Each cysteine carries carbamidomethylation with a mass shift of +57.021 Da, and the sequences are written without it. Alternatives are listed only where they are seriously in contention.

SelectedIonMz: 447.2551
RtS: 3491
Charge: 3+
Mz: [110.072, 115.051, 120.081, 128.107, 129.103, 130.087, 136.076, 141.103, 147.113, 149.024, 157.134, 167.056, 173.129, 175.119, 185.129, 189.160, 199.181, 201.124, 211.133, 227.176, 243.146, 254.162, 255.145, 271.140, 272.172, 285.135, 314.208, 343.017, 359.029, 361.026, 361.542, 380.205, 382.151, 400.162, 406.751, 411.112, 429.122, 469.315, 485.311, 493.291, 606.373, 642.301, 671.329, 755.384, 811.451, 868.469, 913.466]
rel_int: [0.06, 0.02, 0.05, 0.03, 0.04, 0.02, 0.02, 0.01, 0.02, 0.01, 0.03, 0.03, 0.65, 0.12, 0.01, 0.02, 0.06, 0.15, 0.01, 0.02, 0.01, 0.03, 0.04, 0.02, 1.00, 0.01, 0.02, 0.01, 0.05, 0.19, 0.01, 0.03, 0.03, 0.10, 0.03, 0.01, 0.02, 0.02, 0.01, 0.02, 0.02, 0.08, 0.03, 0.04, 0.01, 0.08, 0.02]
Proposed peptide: SLLIK[+114.0429]HFDPR, near certain, 99%
Mods: a diglycine remnant of ubiquitin on K5
Elemental formula: C61H98N18O16
Monoisotopic mass: 1338.7408 Da
Precursor error: +2.0 ppm
Share of listed intensity explained: 76%
Cleavages seen: 6 of 9
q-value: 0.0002
Protein match: Negative elongation factor C/D (NELFCD, Q8IXH7)
Residues: 121-130
Organism: Homo sapiens
Observed mass: 1338.743 Da
Residues the ladder does not order: S1-L2, H6-D8
Annotation:
y1 175.119
y2 272.172
y5 671.329
y6 913.466
b2 201.124
b3 314.208
y2-H2O 254.162
y2-NH3 255.145
a2 173.129
internal LL-CO 199.181
internal LL 227.176
internal HF 285.135
internal K[+114.0429]H 380.205
internal HFD 400.162
internal LIK[+114.0429] 469.315
internal IK[+114.0429]H 493.291
internal LIK[+114.0429]H 606.373
internal K[+114.0429]HFD 642.301
immonium H 110.072
immonium F 120.081

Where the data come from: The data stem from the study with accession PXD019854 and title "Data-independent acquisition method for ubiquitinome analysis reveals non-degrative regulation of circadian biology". Sample organism: Homo sapiens. The protein sample was treated with trypsin for digestion. Fragmentation was carried out by HCD, with Q Exactive as the instrument.